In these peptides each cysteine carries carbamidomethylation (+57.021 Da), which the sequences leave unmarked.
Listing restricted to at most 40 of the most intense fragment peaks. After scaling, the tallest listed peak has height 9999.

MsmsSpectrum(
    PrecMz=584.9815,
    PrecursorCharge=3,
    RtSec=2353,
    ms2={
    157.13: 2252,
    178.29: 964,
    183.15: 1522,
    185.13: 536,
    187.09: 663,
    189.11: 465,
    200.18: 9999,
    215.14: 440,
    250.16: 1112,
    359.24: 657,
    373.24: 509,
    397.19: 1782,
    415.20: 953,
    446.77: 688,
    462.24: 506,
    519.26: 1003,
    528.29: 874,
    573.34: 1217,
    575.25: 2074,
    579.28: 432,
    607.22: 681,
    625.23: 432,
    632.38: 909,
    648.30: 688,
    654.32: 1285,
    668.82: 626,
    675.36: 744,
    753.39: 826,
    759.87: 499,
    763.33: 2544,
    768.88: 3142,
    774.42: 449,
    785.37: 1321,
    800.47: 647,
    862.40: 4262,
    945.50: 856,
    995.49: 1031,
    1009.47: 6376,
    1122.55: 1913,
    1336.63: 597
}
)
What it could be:
  GVKDPQEAQNIINAQK [60%]
Observed mass: 1751.923 Da
Peak assignments: y5+ (573.34), y7+ (800.47)

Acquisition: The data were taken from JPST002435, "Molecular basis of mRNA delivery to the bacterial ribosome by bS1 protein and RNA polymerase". Sample species: Escherichia coli. Recorded for this sample: fraction: peptide SEC fraction 10. Digestion of the proteins employed trypsin. Instrument: Orbitrap Fusion Lumos; fragmentation: HCD.